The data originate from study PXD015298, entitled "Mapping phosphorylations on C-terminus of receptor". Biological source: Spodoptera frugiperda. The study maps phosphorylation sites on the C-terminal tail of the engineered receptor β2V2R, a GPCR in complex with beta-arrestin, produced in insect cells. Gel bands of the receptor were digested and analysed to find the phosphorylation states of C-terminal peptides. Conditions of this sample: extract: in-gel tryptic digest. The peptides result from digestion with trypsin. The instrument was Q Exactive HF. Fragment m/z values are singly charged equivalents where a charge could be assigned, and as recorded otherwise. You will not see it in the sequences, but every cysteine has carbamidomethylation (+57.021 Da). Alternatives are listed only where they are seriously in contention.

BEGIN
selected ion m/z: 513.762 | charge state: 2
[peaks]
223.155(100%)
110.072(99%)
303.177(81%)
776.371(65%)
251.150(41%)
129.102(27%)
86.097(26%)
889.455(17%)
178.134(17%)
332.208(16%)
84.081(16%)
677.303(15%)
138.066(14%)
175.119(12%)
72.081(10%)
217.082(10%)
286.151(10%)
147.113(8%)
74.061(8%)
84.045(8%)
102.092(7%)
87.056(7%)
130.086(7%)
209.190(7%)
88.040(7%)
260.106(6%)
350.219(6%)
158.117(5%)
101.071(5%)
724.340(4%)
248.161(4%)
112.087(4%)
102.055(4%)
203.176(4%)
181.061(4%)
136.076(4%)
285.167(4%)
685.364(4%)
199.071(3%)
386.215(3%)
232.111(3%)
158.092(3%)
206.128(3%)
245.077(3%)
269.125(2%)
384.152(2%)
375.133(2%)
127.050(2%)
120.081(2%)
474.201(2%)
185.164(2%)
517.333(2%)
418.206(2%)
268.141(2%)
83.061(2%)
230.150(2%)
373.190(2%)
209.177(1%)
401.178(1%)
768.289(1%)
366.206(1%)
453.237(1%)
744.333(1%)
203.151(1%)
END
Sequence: HIVCVDQR
Posterior probability: 0.99
Modified residues: only the fixed ones
Monoisotopic mass: 1025.5076 Da
Explained intensity: 74%
Bonds covered: 6 of 7
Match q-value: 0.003
Peak identities: y1+ at 175.119, y2+ at 303.177, y3+ at 418.206, y5+ at 677.303, y6+ at 776.371, y7+ at 889.455, b2+ at 251.150, b3+ at 350.219, b6+ at 724.340, y1-NH3+ at 158.092, y2-H2O+ at 285.167, y2-NH3+ at 286.151, y3-NH3+ at 401.178, b3-H2O+ at 332.208, a2+ at 223.155, VC-CO internal at 232.111, VC internal at 260.106, IVC internal at 373.190, CVD internal at 375.133, VCVD internal at 474.201, imm. V at 72.081, imm. Q-NH3 at 84.045, imm. L/I at 86.097, imm. D at 88.040, imm. Q at 101.071, imm. H at 110.072, imm. R-NH3 at 112.087